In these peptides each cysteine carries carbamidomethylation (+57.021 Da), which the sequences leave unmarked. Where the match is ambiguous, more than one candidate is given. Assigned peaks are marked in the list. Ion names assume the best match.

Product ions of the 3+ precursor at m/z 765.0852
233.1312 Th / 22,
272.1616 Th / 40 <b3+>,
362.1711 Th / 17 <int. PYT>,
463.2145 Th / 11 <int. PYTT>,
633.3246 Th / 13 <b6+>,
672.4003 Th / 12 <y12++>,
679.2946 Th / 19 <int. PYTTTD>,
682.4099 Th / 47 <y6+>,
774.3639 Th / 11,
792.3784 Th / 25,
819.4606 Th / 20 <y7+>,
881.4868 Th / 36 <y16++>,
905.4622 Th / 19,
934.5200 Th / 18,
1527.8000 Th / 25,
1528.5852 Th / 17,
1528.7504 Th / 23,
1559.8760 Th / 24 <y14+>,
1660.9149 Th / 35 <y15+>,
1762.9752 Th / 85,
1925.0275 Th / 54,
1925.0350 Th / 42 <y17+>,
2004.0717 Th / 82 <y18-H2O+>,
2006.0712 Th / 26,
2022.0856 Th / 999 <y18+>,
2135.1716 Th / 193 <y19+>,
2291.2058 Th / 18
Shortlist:
#1 SALPYTTTDLILANHPVELPK (45%)
#2 SAIPYTTTDLILANHPVELPK (45%)

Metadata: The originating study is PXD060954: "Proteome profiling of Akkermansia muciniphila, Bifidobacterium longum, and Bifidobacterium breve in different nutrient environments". The biological source of the sample is Akkermansia muciniphila ATCC BAA-835. Recorded for this sample: strain: ATCC BAA-835; treatment: monoculture; medium: BHI base medium; material: cell pellet; time: 24 h. Proteins were digested with trypsin. The experiment used timsTOF Pro as its mass spectrometer.